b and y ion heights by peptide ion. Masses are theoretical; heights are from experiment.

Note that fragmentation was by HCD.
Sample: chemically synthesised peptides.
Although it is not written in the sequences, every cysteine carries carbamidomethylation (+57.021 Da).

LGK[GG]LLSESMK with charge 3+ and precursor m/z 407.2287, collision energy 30
(807.428,23) [y7]
(694.344,31) [y6]
(639.419,2) [b5]
(581.260,100) [y5]
(526.335,24) [b4]
(525.287,5) [y8^2]
(494.228,17) [y4]
(413.251,31) [b3]
(365.185,37) [y3]
(347.676,2) [y6^2]
(291.134,3) [y5^2]
(278.153,15) [y2]
(263.671,2) [b4^2]
(207.129,2) [b3^2]
(171.113,8) [b2]
(147.113,23) [y1]

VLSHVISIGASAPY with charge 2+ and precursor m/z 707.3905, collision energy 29
(1135.647,6) [b12]
(1064.610,3) [b11]
(977.578,6) [b10]
(906.541,4) [b9]
(849.519,5) [b8]
(736.435,4) [b7]
(649.403,9) [b6]
(536.319,10) [b5]
(437.251,3) [b4]
(350.171,4) [y3]
(279.134,100) [y2]
(213.160,1) [b2]
(182.081,1) [y1]

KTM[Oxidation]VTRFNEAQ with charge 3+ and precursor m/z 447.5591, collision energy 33
(597.800,21) [b10^2]
(562.282,65) [b9^2]
(497.761,43) [b8^2]
(476.254,2) [b4]
(440.739,2) [b7^2]
(377.185,3) [b3]
(367.205,3) [b6^2]
(230.150,6) [b2]
(218.114,9) [y2]
(147.076,100) [y1]

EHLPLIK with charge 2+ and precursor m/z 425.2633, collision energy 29
(720.477,2) [y6]
(703.414,5) [b6]
(590.330,28) [b5]
(583.418,62) [y5]
(477.246,5) [b4]
(470.334,100) [y4]
(380.193,56) [b3]
(373.281,10) [y3]
(360.742,45) [y6^2]
(267.109,60) [b2]
(260.197,34) [y2]
(147.113,56) [y1]

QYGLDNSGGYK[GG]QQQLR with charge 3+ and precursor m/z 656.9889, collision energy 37
(1278.655,14) [y10]
(1191.623,26) [y9]
(1134.601,26) [y8]
(1077.580,16) [y7]
(914.517,48) [y6]
(754.366,4) [y12^2]
(672.379,100) [y5]
(639.831,9) [y10^2]
(567.804,5) [y8^2]
(544.320,67) [y4]
(539.294,11) [y7^2]
(457.762,7) [y6^2]
(416.262,35) [y3]
(349.151,5) [b3]
(292.129,8) [b2]
(288.203,34) [y2]
(175.119,53) [y1]

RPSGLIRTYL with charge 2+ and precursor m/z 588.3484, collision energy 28
(1019.588,100) [y9]
(922.536,15) [y8]
(835.504,8) [y7]
(778.482,3) [y6]
(665.398,5) [y5]
(624.383,26) [b6]
(552.314,3) [y4]
(522.801,44) [b9^2]
(511.299,13) [b5]
(510.298,28) [y9^2]
(441.269,23) [b8^2]
(396.213,5) [y3]
(390.746,49) [b7^2]
(341.193,3) [b3]
(295.165,21) [y2]
(254.161,5) [b2]
(132.102,10) [y1]